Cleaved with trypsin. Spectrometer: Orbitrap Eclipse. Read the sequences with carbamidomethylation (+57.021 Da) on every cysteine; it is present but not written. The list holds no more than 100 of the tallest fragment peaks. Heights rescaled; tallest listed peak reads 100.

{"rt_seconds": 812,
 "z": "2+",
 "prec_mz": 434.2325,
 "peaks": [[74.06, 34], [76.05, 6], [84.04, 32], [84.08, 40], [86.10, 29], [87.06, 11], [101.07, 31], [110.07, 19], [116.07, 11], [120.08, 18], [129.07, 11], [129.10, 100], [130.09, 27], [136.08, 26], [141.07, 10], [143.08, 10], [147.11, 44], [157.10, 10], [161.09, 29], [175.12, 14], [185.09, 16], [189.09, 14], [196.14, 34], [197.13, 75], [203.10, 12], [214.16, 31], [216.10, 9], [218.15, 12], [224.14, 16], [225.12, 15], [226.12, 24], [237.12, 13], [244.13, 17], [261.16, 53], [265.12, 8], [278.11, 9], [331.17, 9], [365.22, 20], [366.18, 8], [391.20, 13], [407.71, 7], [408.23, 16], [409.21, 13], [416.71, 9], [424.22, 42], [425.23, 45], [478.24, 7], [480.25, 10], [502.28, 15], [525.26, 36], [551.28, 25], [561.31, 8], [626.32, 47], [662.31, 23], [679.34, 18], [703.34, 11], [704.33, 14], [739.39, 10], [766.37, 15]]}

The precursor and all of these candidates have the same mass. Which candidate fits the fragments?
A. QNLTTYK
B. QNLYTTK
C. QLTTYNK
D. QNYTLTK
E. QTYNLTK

Answer: C
The number of matched b and y ions is 2 for A, 2 for B, 6 for C, 2 for D and 2 for E.

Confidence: 99%
Interpreted peaks: y1 (147.11), y2 (261.16), y3 (424.22), y4 (525.26), y5 (626.32), y6 (739.39), y1-H2O (129.10), y1-NH3 (130.09), y2-NH3 (244.13), b2-H2O (224.14), b2-NH3 (225.12), b6-H2O (703.34), b6-NH3 (704.33), a1 (101.07), a2 (214.16), prec-H2O++ (425.23), imm T (74.06), imm Q-NH3 (84.04), imm K-NH3 (84.08), imm L/I (86.10), imm N (87.06), imm Y (136.08)